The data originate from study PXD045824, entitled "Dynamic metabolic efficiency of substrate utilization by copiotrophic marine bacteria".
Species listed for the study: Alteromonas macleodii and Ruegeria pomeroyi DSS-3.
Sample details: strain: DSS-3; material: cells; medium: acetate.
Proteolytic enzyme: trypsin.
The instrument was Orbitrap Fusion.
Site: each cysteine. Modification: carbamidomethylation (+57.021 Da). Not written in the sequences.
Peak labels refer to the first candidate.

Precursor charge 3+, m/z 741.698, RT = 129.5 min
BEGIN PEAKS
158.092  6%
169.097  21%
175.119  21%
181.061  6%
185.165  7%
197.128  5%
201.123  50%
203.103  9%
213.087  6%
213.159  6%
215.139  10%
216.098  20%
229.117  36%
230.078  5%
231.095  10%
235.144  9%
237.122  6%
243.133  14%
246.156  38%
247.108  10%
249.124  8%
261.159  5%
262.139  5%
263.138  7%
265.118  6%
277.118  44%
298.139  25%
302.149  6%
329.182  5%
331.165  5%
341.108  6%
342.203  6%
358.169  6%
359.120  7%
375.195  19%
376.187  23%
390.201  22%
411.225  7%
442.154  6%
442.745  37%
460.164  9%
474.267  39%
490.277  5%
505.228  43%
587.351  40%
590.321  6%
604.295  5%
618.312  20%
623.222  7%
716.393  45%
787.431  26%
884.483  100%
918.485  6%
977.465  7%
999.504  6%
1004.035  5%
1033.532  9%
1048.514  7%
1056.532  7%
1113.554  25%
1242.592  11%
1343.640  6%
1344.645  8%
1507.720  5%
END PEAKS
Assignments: y8 at 884.483 | a2 at 201.123 | y6 at 716.393 | internal FE at 277.118 | b4 at 505.228 | y5 at 587.351 | y4 at 474.267 | y2 at 246.156 | y8(2+) at 442.745 | b2 at 229.117 | y7 at 787.431 | y11 at 1113.554 | internal PAE at 298.139 | b3 at 376.187 | internal LFE at 390.201 | y1 at 175.119 | internal PA at 169.097 | b5 at 618.312 | y3 at 375.195 | internal EI at 243.133 | y12 at 1242.592 | internal EI-CO at 215.139 | internal YT-H2O at 247.108 | internal VY-CO at 235.144 | y13 isotope at 1344.645 | internal FE-CO at 249.124 | internal IV-CO at 185.165 | y10 at 1056.532 | internal EGGD at 359.120 | internal VY at 263.138 | internal PAEI at 411.225 | internal YT at 265.118 | internal DP at 213.087 | internal IV at 213.159 | a5 at 590.321 | internal EIV at 342.203 | y1-NH3 at 158.092 | internal YT-CO at 237.122 | y13 at 1343.640 | y9 at 999.504 | internal GGD at 230.078 | internal LF at 261.159
Likeliest peptide: DLFEIVYTEGGDPAEIVEAR
Probability correct: 0.99
PTMs: none
Calculated mass: 2222.0743 Da
Intensity explained: 85%
Cleavages seen: 17 of 19
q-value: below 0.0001
Protein: Aspartyl/glutamyl-tRNA(Asn/Gln) amidotransferase subunit B (gatB, Q5LPK1)
Protein positions: 418-437
Taxon: Ruegeria pomeroyi
Order not shown by the fragments: D1-L2, V6-Y7